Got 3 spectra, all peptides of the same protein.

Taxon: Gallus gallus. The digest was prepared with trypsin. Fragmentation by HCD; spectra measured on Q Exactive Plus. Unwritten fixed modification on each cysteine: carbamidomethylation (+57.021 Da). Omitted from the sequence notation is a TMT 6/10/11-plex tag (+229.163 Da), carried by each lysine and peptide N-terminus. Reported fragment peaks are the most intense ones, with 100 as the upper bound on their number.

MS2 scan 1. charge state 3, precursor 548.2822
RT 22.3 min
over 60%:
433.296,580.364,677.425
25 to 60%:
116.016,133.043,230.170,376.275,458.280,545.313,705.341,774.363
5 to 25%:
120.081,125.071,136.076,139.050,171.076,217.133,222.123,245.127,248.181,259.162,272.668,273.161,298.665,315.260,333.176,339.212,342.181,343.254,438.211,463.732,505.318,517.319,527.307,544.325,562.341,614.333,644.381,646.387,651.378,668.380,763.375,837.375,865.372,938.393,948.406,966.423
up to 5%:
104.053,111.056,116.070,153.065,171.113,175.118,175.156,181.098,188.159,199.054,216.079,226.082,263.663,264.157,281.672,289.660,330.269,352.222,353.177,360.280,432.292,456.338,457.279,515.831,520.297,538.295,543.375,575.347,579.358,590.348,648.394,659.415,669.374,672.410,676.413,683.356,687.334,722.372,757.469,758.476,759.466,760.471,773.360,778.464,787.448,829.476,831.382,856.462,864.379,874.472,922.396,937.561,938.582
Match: IDSCCTPFGK - near certain, 99%
Fragment matches: 120.08 [immonium F] | 133.04 [immonium C(cam)] | 217.13 [internal PF-CO] | 230.17 [whole tag] | 245.13 [internal PF] | 315.26 [a1] | 339.21 [y4++] | 343.25 [b1] | 376.28 [y1] | 433.30 [y2] | 458.28 [b2] | 517.32 [a3] | 527.31 [b3-H2O] | 545.31 [b3] | 580.36 [y3] | 687.33 [b4-H2O] | 705.34 [b4] | 778.46 [y5] | 837.38 [a5] | 865.37 [b5] | 948.41 [b6-H2O] | 966.42 [b6]

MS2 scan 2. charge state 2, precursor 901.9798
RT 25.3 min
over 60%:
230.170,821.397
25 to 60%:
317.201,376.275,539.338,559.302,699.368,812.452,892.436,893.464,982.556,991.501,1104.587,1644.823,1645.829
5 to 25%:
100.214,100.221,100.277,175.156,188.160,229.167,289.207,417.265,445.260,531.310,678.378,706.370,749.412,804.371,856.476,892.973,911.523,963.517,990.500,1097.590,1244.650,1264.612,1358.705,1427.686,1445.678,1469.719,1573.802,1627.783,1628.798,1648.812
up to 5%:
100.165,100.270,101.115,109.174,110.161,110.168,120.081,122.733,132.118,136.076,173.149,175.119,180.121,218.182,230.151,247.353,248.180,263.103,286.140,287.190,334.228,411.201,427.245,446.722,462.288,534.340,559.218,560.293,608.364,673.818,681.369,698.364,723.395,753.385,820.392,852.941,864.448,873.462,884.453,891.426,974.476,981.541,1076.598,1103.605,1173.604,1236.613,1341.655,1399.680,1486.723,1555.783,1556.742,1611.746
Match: SQNFDAVICYK - near certain, 99%
Fragment matches: 120.08 [immonium F] | 136.08 [immonium Y] | 230.17 [whole tag] | 263.10 [internal FD] | 286.14 [internal DAV] | 289.21 [a1] | 317.20 [b1] | 376.28 [y1] | 417.27 [a2] | 427.25 [b2-H2O] | 445.26 [b2] | 531.31 [a3] | 539.34 [y2] | 559.30 [b3] | 678.38 [a4] | 699.37 [y3] | 706.37 [b4] | 804.37 [b5-NH3] | 812.45 [y4] | 821.40 [b5] | 892.44 [b6] | 892.97 [p-H2O++] | 893.46 [p-NH3++] | 911.52 [y5] | 974.48 [b7-NH3] | 982.56 [y6] | 991.50 [b7] | 1076.60 [a8] | 1097.59 [y7] | 1104.59 [b8] | 1244.65 [y8] | 1264.61 [b9] | 1358.71 [y9] | 1399.68 [a10] | 1427.69 [b10] | 1469.72 [y10-NH3]

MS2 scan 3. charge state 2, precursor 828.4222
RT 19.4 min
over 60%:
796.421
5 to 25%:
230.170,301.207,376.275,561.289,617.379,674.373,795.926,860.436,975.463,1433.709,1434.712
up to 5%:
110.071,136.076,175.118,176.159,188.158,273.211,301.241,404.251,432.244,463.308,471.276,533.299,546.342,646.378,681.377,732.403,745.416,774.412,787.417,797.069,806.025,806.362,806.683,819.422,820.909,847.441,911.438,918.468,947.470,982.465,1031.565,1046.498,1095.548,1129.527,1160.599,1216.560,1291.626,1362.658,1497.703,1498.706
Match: AMELADDAM(+15.99)SK - near certain, 99%
Fragment matches: 230.17 [whole tag] | 273.21 [a1] | 301.21 [b1] | 376.28 [y1] | 404.25 [a2] | 432.24 [b2] | 463.31 [y2] | 533.30 [a3] | 546.34 [y3-CH4SO] | 561.29 [b3] | 617.38 [y4-CH4SO] | 646.38 [a4] | 674.37 [b4] | 681.38 [y4] | 732.40 [y5-CH4SO] | 745.42 [b5] | 796.42 [p-CH4SO++] | 819.42 [p-H2O++] | 860.44 [b6] | 911.44 [y6] | 918.47 [y7-CH4SO] | 947.47 [a7] | 975.46 [b7] | 982.47 [y7] | 1046.50 [b8] | 1095.55 [y8] | 1160.60 [y9-CH4SO]

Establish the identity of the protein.
DNA mismatch repair protein Msh6 (MSH6, E1BYJ2).

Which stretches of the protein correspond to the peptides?
AMELADDAMSK (151-161), SQNFDAVICYK (397-407), IDSCCTPFGK (739-748).

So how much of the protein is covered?
Sequence coverage: 32/1337 residues, 2%.